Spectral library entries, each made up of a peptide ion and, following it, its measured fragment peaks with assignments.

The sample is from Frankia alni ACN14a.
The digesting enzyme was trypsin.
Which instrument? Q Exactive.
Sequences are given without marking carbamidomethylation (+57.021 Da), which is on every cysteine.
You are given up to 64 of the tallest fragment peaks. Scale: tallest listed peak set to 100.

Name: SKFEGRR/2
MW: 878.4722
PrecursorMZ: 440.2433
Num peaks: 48
70.066 14
84.082 18 imm(K-NH3)
86.097 7
110.072 16
112.087 19 imm(R-NH3)
129.103 100
129.114 3 imm(R)
147.113 2
157.109 2 y1-H2O
158.093 3 y1-NH3
175.119 53 y1
191.093 2
198.125 4 b2-H2O
209.102 3
215.329 3
215.349 3
216.135 19 b2
219.088 2
232.141 2
269.895 7
297.138 2
311.138 3
313.091 3
322.858 3
332.679 13 y5++
340.866 3
345.873 8
363.200 4 b3
371.214 3 y3-NH3
388.211 2 y6-NH3++
396.727 8 y6++
397.235 2
403.179 2
405.210 3
410.229 2
423.224 3
425.240 2
431.241 13 p-H2O++
431.730 23 p-NH3++
490.240 2 internal-FEGR
500.260 7 y4-NH3
517.285 7 y4
604.325 4
646.349 3 y5-H2O
647.329 20 y5-NH3
664.358 13 y5
705.369 3 b6
723.376 4
Confidence: highly likely, 95%

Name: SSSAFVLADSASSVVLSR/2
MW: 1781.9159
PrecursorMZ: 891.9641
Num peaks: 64
129.103 15
136.076 13
141.103 18
147.113 17
159.092 16
169.098 23
171.113 14
175.119 32 y1
185.165 13
197.129 15
213.124 10
213.160 13
215.139 29
226.119 12
228.135 12
244.092 16 b3-H2O
258.145 55
262.140 28
272.160 14
283.141 40
315.131 30 b4-H2O
333.140 12 b4
341.182 26
359.193 37
368.231 13
375.230 22
387.198 11
396.228 16
462.197 18 b5-H2O
474.304 11 y4
475.259 12
480.204 15 b5
538.287 15
561.270 13 b6-H2O
579.278 11 b6
712.865 24
747.443 18 y7
763.396 13 b8
780.386 14
786.404 12
813.444 13
818.476 17 y8
828.441 16
864.589 11
881.438 31
882.439 32
887.456 15
905.506 45 y9
1020.534 58 y10
1022.509 18
1028.507 35
1029.509 55
1091.571 91 y11
1142.598 22
1171.592 11
1204.656 100 y12
1255.639 12
1256.639 30
1303.726 36 y13
1327.671 17
1407.700 11
1423.734 18
1424.728 82
1450.801 11 y14
Confidence: almost certain, 99%